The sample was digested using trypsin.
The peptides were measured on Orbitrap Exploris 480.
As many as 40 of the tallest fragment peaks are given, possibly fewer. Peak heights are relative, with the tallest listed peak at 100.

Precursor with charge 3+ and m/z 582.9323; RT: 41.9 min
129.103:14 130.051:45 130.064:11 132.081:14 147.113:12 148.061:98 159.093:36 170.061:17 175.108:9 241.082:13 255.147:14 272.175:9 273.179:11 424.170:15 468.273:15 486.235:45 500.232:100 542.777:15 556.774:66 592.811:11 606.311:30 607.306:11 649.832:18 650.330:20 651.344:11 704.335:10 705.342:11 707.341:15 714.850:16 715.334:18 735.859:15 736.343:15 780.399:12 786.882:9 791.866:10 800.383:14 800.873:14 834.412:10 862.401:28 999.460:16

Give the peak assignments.
- 148.061: y1+ +E
- 715.334: b6+
- 862.401: b7+ +F
- 999.460: b8+ +H
- 500.232: b8++
- 556.774: b9++ +L
- 606.311: b10++ +V
- 649.832: b11++ +S
- 707.341: b12++ +D
- 735.859: b13++ +G
- 800.383: b14++ +E
- 130.051: y1-H2O+
- 791.866: b14-NH3++
- 834.412: a7+
- 650.330: b11++ isotope

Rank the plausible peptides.
RINC(+57.02)GNFHLVSDGEE - 99%

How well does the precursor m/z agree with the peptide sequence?
Error -2.3 ppm vs. calculated m/z 582.9337.

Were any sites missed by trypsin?
Missed after R1; count 1.

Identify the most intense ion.
Ion b8++ is the peak at m/z 500.232: the first 8 residues (RINCGNFH), charge 2+.

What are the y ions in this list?
y1.